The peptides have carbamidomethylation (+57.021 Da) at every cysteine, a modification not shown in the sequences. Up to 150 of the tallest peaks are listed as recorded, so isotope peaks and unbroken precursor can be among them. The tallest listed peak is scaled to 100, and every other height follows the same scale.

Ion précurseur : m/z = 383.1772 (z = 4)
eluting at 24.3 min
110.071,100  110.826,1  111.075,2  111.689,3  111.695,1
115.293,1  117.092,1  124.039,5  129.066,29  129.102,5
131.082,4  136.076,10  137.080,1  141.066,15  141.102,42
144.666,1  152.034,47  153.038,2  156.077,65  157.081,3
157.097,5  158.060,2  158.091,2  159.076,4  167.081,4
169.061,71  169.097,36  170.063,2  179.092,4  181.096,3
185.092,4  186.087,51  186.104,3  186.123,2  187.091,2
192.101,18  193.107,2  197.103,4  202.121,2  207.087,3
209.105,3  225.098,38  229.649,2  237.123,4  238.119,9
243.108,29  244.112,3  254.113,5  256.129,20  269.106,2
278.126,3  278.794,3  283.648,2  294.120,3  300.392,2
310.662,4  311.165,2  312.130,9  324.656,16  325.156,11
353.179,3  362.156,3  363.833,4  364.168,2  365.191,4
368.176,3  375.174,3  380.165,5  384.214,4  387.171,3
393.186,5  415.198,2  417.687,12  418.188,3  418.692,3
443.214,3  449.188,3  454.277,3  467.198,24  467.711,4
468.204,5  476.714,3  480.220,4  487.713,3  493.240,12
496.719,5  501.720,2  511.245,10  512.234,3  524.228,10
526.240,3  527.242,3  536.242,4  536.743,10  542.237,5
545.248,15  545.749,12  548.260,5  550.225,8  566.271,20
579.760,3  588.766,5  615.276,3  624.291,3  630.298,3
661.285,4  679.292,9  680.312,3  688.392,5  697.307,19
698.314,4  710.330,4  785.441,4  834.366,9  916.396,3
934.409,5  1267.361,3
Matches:
  GQPASPSAHMVSHSH | secure
Elemental formula: C63H96N22O21S
Calculated monoisotopic mass: 1528.6841 Da
Bond coverage: 11 of 14
Protein match: Transcription cofactor vestigial-like protein 4 (VGLL4, Q14135)
Protein positions: 270-284
Neutral mass: 1528.680 Da
Explained peaks: 156.077 = y1; 243.108 = y2; 380.165 = y3; 467.198 = y4; 566.271 = y5; 697.307 = y6; 834.366 = y7; 417.687 = y7(2+); 278.794 = y7(3+); 496.719 = y9(2+); 545.248 = y10(2+); 363.833 = y10(3+); 588.766 = y11(2+); 186.087 = b2; 225.098 = y2-H2O; 362.156 = y3-H2O; 449.188 = y4-H2O; 548.260 = y5-H2O; 487.713 = y9-H2O(2+); 536.242 = y10-H2O(2+); 579.760 = y11-H2O(2+); 615.276 = y12-H2O(2+); 169.061 = b2-NH3; 158.091 = a2; 131.082 = AS-CO internal; 141.066 = AS-H2O internal; 141.102 = PA-CO internal; 157.097 = SP-CO internal; 159.076 = AS internal; 167.081 = SP-H2O internal; 169.097 = PA internal; 185.092 = SP internal; 209.105 = AH internal; 238.119 = PAS-H2O internal; 256.129 = PAS internal; 269.106 = HM internal; 294.120 = SHS-H2O internal; 312.130 = SHS internal; 353.179 = PASP internal; 368.176 = HMV internal; 393.186 = PSAH internal; 524.228 = PSAHM internal; 110.071 = imm H; 111.075 = imm H isotope; 157.081 = y1 isotope; 170.063 = b2-NH3 isotope; 187.091 = b2 isotope; 244.112 = y2 isotope; 364.168 = y10(3+) isotope; 418.188 = y7(2+) isotope; 468.204 = y4 isotope; 545.749 = y10(2+) isotope; 698.314 = y6 isotope

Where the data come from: The sample was obtained from Homo sapiens. Acquired with HCD fragmentation.